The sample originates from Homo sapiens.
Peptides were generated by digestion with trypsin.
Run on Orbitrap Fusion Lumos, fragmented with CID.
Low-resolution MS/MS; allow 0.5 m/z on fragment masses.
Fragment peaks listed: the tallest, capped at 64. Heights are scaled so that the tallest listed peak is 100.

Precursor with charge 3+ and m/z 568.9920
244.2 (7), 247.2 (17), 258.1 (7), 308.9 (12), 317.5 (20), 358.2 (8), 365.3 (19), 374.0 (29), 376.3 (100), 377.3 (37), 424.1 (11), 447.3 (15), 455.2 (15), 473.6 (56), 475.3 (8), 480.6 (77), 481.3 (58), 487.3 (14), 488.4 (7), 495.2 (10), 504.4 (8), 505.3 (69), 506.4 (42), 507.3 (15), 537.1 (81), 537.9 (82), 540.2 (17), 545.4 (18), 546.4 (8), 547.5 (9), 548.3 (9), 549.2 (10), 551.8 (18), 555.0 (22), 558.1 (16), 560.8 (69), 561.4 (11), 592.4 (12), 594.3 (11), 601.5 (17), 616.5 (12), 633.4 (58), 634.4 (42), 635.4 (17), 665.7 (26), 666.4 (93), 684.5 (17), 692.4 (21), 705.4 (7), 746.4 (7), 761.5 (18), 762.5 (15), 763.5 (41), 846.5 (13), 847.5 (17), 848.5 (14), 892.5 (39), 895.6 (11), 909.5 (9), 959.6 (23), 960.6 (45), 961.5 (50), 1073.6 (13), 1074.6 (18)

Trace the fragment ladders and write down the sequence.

The precursor's neutral mass is 1703.954 Da, given m/z 568.9920 and charge 3+.

y series, read from the C-terminus, beginning at water plus a proton (19.018):
y1 376.3: +357.3 = K(+229.16)
y2 505.3: +129.0 = E
y3 633.4: +128.1 = Q
y4 746.4: +113.0 = L/I
MH+ exceeds the last y ion by 958.6, corresponding to an open gap

b series | from N-terminus | start H+ (1.007):
b1 358.2: +357.2 = Q with the terminal +229.16
b 846.5: +488.3 = a gap that may be K(+229.16) + M (this step gives no order)
b 959.6: +113.1 = L/I

Result: (tmt)-Q<gap 488.3>LLQEK(tmt), incomplete where a mass is shown. L stands for leucine or isoleucine, which have the same mass.

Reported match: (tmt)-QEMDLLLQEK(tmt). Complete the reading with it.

488.3: EMDL, 488.194 by calculation
The whole peptide comes to 1703.953 Da, against 1703.954 measured.

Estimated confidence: confident, 99%
Annotated peaks: 376.3 y1, 505.3 y2, 633.4 y3, 317.5 y3++, 746.4 y4, 374.0 y4++, 358.2 b1, 846.5 b5, 424.1 b5++, 959.6 b6, 480.6 b6++, 537.1 b7++, 616.5 y3-NH3, 705.4 a4, 665.7 b9++ or y9-H2O++, 377.3 y1 iso1